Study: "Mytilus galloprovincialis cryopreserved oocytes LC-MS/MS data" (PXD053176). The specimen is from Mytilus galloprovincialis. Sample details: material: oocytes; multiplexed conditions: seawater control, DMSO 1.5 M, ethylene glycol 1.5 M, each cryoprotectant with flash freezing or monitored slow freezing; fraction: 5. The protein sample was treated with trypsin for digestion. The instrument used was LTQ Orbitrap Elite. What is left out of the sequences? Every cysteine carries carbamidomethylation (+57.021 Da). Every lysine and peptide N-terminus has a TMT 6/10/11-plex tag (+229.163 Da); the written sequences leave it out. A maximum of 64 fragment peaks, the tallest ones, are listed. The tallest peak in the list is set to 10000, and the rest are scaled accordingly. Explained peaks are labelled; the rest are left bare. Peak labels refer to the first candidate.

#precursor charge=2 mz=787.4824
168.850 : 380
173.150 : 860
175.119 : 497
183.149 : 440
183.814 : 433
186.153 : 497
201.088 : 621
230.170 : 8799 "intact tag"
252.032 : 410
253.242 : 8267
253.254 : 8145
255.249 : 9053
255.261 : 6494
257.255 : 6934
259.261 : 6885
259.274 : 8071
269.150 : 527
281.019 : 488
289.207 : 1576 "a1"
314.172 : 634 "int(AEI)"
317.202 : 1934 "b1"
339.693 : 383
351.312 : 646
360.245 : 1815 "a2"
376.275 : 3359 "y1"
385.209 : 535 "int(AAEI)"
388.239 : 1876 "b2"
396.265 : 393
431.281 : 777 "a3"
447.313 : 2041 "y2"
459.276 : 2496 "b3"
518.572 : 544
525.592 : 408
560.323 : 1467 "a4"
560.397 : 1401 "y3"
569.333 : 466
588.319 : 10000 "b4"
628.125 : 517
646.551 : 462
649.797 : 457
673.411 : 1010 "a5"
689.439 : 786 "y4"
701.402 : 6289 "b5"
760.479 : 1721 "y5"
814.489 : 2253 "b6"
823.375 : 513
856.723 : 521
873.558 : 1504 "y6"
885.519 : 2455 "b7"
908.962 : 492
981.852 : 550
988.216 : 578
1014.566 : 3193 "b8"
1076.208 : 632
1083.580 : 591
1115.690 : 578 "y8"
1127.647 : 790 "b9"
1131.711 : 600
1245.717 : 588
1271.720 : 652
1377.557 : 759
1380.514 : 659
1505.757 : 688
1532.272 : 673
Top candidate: SAAEIIAELAK [very high]
PTMs: only the fixed ones
Calculated monoisotopic mass: 1572.9493 Da
Mass error: +0.6 ppm
Backbone bonds with an ion: 10 of 10
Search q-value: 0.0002
Order not fixed by the main ion series: none